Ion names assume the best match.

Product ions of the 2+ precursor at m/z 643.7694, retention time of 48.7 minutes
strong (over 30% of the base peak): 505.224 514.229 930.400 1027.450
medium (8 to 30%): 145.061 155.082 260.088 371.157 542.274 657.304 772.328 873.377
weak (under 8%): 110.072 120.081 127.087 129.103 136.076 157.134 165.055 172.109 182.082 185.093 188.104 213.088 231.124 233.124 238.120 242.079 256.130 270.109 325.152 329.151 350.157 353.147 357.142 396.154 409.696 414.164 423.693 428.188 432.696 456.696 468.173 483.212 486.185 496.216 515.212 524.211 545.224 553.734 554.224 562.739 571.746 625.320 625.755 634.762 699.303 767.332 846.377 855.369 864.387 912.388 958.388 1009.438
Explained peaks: y9 2+ = 514.229; y8 = 930.400; y9-H2O 2+ = 505.224; y9 = 1027.450; y4 = 542.274; y7 = 873.377; y6 = 772.328; y5 = 657.304; b3 = 260.088; b2 = 145.061; internal PG = 155.082; internal DPGT = 371.157; y8-H2O = 912.388; internal PGTDD = 486.185; internal DP-CO = 185.093; imm. Y = 136.076; y8-H2O 2+ = 456.696; internal PGT = 256.130; imm. F = 120.081; y1 = 182.082; y9-H2O = 1009.438; precursor-H2O 2+ = 634.762; y2 = 329.151; y10 2+ = 571.746; internal PG-CO = 127.087; internal DP = 213.088; y10-H2O 2+ = 562.739; internal GDP = 270.109; b6 = 515.212; internal PGT-H2O = 238.120; b5 = 414.164; y7-H2O = 855.369; b4 = 357.142; b5-H2O = 396.154; b10 = 958.388; y7-H2O 2+ = 428.188; b3-H2O = 242.079
Proposed peptide: SGDPGTDDGRFY (confidence 99%)
Modified residues: none
Chemical formula: C54H75N15O22
Theoretical neutral mass: 1285.5211 Da
Mass error: +2.4 ppm
Intensity explained: 89%
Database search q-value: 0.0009
Protein: Aspartyl/asparaginyl beta-hydroxylase (ASPH, Q12797)
Neutral mass: 1285.524 Da
Order not shown by the fragments: S1-G2, G9-R10

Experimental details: The sample originates from Homo sapiens. Sample conditions: extract: MHC class I immunoprecipitated peptides. No protease was added before measurement. Analysis was carried out on orbitrap.